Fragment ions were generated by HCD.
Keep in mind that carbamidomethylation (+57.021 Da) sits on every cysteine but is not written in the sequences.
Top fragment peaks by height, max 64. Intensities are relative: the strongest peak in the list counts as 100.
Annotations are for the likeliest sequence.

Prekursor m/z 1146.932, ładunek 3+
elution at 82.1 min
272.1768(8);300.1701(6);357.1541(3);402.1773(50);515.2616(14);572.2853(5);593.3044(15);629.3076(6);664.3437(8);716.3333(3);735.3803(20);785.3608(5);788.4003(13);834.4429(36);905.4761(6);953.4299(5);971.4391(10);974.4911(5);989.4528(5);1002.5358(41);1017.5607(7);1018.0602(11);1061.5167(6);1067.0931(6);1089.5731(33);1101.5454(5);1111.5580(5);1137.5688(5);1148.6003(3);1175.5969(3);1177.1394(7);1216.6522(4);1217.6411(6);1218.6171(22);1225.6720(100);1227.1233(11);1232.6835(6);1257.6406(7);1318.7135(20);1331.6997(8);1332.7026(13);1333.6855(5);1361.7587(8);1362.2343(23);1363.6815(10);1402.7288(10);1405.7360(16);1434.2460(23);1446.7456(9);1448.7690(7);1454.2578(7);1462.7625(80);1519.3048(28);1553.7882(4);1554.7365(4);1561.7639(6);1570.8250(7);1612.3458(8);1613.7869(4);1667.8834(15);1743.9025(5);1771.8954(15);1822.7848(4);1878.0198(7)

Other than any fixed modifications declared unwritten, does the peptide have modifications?
No, none.

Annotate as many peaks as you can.
593.3044 = y5, 664.3437 = y6 +A, 735.3803 = y7 +A, 834.4429 = y8 +V, 905.4761 = y9 +A, 1002.5358 = y10 +P, 1089.5731 = y11 +S, 1218.6171 = y12 +E, 1331.6997 = y13 +I, 1402.7288 = y14 +A, 1570.8250 = y16 +PA, 1667.8834 = y17 +P, 1878.0198 = y19 +PL, 1017.5607 = y20²⁺ +R, 1067.0931 = y21²⁺ +V, 1177.1394 = y23²⁺ +GY, 1225.6720 = y24²⁺ +P, 1318.7135 = y25²⁺ +W, 1362.2343 = y26²⁺ +S, 1405.7360 = y27²⁺ +S, 1434.2460 = y28²⁺ +G, 1462.7625 = y29²⁺ +G, 1519.3048 = y30²⁺ +L, 1612.3458 = y31²⁺ +W, 402.1773 = b3 +SQW, 515.2616 = b4 +L, 572.2853 = b5 +G, 629.3076 = b6 +G, 716.3333 = b7 +S, 989.4528 = b9 +SW, 1561.7639 = b14, 1771.8954 = b16 +PL, 1175.5969 = b22²⁺, 1553.7882 = y16-NH3, 1216.6522 = y24-H2O²⁺, 1454.2578 = y29-NH3²⁺, 785.3608 = b8-H2O, 971.4391 = b9-H2O, 974.4911 = b18-H2O²⁺, 1743.9025 = a16, 272.1768 = internal-WL-CO, 300.1701 = internal-WL, 1018.0602 = y20²⁺+i

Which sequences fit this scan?
SQWLGGSSWPGYVRPLPPAAIESPAVAAPAYSR
How sure: near certain, 99%
Not ruled out: none found

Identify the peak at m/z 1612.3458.
The m/z 1612.3458 peak is y31²⁺, meaning the last 31 residues (WLGGSSWPGYVRPLPPAAIESPAVAAPAYSR), charge 2+.

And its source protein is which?
Heat shock protein beta-1 (HSPB1, P04792), residues 43 to 75.